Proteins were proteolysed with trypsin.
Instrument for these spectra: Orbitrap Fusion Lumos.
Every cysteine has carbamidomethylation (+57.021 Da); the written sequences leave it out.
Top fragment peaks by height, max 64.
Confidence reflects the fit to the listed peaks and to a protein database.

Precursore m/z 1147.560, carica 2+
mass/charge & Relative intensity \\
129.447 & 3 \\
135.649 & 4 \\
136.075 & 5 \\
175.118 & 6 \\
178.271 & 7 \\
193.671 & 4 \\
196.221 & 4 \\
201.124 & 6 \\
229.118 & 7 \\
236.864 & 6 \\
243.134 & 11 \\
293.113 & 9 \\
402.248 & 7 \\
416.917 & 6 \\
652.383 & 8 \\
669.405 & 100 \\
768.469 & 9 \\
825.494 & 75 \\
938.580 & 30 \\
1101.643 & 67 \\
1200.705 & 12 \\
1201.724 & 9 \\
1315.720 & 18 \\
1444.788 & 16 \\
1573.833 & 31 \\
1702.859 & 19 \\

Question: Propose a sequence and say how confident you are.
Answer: LEGEYEEEDVYIGVPAVINR [very high, 99%]

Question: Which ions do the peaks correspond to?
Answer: 136.075 Imm-Y, 175.118 y1, 243.134 b2, 293.113 internal EY, 402.248 y3, 652.383 y6-17, 669.405 y6, 768.469 y7, 825.494 y8, 938.580 y9, 1101.643 y10, 1200.705 y11, 1315.720 y12, 1444.788 y13, 1573.833 y14, 1702.859 y15